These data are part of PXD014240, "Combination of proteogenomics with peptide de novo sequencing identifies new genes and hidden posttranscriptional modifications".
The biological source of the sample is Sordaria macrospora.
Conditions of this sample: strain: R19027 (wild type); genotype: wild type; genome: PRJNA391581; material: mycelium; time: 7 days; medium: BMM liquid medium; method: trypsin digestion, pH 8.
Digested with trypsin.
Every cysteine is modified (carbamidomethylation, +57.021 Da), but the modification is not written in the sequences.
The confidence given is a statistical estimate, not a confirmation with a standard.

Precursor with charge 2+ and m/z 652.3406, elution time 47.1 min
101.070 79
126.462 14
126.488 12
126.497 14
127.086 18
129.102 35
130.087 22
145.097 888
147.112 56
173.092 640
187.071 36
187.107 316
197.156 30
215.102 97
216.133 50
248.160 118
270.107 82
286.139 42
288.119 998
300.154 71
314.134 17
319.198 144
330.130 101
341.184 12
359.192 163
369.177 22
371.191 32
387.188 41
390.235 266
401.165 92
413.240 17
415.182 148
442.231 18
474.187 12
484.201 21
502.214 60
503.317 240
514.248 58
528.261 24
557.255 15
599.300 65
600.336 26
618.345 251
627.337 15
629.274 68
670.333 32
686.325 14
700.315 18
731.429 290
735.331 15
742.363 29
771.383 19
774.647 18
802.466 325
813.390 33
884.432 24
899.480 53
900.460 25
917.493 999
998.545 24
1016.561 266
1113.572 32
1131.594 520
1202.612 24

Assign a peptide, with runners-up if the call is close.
{"TADVDALDIAATK": "near certain, 99%"}

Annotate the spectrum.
{"y1-18": 129.102, "y1-17": 130.087, "a2": 145.097, "y1": 147.112, "b2": 173.092, "AD internal": 187.071, "DV-28 internal": 187.107, "DV internal": 215.102, "y2": 248.160, "b3-18": 270.107, "ADV internal": 286.139, "b3": 288.119, "DAL internal": 300.154, "y3": 319.198, "DVD internal": 330.130, "a4": 359.192, "b4-18": 369.177, "DIAA internal": 371.191, "b4": 387.188, "y4": 390.235, "ADVD internal": 401.165, "ALDI internal": 413.240, "DALD internal": 415.182, "b5-18": 484.201, "b5": 502.214, "y5": 503.317, "y6-18": 600.336, "y6": 618.345, "y7": 731.429, "y8": 802.466, "y9-18": 899.480, "y9-17": 900.460, "y9": 917.493, "y10-18": 998.545, "y10": 1016.561, "y11-18": 1113.572, "y11": 1131.594}

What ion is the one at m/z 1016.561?
You are looking at y10 at m/z 1016.561, which corresponds to the last 10 residues (VDALDIAATK), charge 1+.

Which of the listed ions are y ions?
y1, y2, y3, y4, y5, y6, y7, y8, y9, y10 and y11.